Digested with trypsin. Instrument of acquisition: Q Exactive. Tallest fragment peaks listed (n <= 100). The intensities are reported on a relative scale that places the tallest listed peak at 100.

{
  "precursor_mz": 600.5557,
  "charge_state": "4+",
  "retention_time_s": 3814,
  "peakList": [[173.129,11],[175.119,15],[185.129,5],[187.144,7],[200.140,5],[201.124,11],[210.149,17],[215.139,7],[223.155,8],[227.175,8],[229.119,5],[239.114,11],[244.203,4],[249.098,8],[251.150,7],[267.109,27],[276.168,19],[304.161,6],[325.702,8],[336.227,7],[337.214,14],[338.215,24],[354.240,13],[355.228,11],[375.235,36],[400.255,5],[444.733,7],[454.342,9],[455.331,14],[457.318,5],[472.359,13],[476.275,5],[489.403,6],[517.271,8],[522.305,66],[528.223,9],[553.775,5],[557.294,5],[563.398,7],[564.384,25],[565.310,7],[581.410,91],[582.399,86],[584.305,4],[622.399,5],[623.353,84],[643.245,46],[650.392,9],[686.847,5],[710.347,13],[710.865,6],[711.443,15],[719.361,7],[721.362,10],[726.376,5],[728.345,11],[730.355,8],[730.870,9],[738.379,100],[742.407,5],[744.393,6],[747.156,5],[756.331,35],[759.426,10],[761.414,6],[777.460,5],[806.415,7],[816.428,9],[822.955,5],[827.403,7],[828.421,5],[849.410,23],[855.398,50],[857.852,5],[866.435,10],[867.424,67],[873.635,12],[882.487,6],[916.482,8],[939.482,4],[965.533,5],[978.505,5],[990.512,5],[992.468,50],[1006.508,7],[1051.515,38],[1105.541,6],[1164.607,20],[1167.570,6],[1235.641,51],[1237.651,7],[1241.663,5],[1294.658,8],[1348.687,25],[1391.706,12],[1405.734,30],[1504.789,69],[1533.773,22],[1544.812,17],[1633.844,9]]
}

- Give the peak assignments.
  {"175.119": "y(1)", "276.168": "y(2)", "375.235": "y(3)", "522.305": "y(4)", "623.353": "y(5)", "738.379": "y(6)", "867.424": "y(7)", "1294.658": "y(11)", "1544.812": "y(13)", "267.109": "b(2)", "528.223": "b(5)", "643.245": "b(6)", "756.331": "b(7)", "855.398": "b(8)", "992.468": "b(9)", "1105.541": "b(10)", "1348.687": "b(12)", "710.347": "b(13)++", "721.362": "y(6)-NH3", "849.410": "y(7)-H2O", "517.271": "y(9)-H2O++", "249.098": "b(2)-H2O", "239.114": "a(2)", "827.403": "a(8)", "173.129": "int(VT-CO)", "185.129": "int(AL)", "201.124": "int(VT)", "223.155": "int(HI-CO)", "229.119": "int(DL)", "251.150": "int(HI)"}

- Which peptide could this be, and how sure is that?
  HEGGFDLVHIKDALEN[Deamidated]TFVTR (0.99)

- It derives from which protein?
  Small ribosomal subunit protein eS4 (RPS42, A0A1D8PCI6), residues 201 to 221 (not unique: other genes encoding it, 1).